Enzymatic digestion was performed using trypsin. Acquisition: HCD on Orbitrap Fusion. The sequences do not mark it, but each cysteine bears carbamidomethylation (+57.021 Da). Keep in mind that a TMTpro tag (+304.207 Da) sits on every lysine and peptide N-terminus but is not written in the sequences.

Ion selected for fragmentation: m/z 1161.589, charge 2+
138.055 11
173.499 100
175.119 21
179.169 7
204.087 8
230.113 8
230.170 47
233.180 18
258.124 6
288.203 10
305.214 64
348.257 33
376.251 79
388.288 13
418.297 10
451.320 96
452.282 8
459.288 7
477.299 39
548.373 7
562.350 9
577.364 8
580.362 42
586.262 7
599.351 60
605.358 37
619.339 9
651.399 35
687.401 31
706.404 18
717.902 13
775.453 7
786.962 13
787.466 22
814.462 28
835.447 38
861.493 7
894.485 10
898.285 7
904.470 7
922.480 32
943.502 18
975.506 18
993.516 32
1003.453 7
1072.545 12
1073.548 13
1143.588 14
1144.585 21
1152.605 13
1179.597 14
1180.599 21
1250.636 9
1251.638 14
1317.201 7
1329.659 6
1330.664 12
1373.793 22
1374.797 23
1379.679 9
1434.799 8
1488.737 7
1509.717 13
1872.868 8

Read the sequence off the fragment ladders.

The precursor's neutral mass is 2321.163 Da, given m/z 1161.589 and charge 2+.

y series, read from the C-terminus, starting from water plus a proton (19.018):
y1 451.320: +432.302 = K(+304.21)
y2 580.362: +129.042 = E
y3 651.399: +71.037 = A
y4 814.462: +163.063 = Y
y5 943.502: +129.040 = E
y6 1072.545: +129.043 = E
y7 1143.588: +71.043 = A
y8 1329.659: +186.071 = W
End of the y ladder to MH+: 992.51 = a stretch that the mass alone does not identify

b series (read from the N-terminus; start 1.007, a proton):
b1 376.251: +375.244 = A with the terminal +304.21
b2 477.299: +101.048 = T
b3 605.358: +128.059 = Q
b4 706.404: +101.046 = T
b5 835.447: +129.043 = E
b6 922.480: +87.033 = S
b7 993.516: +71.036 = A
b8 1179.597: +186.081 = W
b9 1250.636: +71.039 = A
b10 1379.679: +129.043 = E

ATQTESAWAEEYAEK matches; calculated mass 2321.167 Da.

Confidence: near certain
Marked peaks:
TQ internal	230.113
AW internal	258.124
tag ion	305.214
a1	348.257
b1	376.251
y1	451.320
b2-H2O	459.288
b2	477.299
y2-H2O	562.350
a3	577.364
y2	580.362
b3	605.358
y3	651.399
b4	706.404
y4	814.462
b5	835.447
a6	894.485
b6-H2O	904.470
b6	922.480
y5	943.502
b7-H2O	975.506
b7	993.516
y6	1072.545
y6 isotope	1073.548
y7	1143.588
b8	1179.597
b8 isotope	1180.599
b9	1250.636
b9 isotope	1251.638
y8	1329.659
b10	1379.679